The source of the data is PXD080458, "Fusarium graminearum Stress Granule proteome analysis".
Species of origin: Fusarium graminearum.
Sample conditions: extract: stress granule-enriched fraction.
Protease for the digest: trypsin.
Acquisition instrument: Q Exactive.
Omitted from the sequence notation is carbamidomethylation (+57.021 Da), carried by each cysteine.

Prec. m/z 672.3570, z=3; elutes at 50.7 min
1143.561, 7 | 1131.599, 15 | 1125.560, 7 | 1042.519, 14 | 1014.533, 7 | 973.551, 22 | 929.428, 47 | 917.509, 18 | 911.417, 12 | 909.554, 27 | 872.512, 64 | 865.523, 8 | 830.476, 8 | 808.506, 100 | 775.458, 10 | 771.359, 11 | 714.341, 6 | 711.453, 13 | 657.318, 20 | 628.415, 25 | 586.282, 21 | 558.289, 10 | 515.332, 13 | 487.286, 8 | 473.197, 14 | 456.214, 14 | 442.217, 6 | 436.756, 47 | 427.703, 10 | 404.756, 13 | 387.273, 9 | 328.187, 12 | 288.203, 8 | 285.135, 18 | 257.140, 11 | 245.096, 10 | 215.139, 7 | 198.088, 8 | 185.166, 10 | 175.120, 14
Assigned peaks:
mz,ion
175.120,y1
288.203,y2
387.273,y3
515.332,y4
628.415,y5
775.458,y6
872.512,y7
436.756,y7(2+)
973.551,y8
285.135,b2
473.197,b4
586.282,b5
657.318,b6
714.341,b7
771.359,b8
929.428,b10
1042.519,b11
1143.561,b12
711.453,y6-64
808.506,y7-64
404.756,y7-64(2+)
909.554,y8-64
427.703,b9-18(2+)
911.417,b10-18
456.214,b10-18(2+)
1125.560,b12-18
257.140,a2
558.289,a5
215.139,int IT
245.096,int PM(+15.99)
What it could be:
1. HFGMIAGGTGITPM(+15.99)LQVIR	0.99
Calculated mass: 2014.0492 Da
Error: -0.0 ppm
Cleavages seen: 15 of 18
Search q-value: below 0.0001
Organism: Gibberella zeae
Observed mass: 2014.049 Da
Probably co-isolated: VIDVSGTLAEAIR (2+, m/z 672.38): b3 328.187, y8 830.476, y9 917.509, y11 1131.599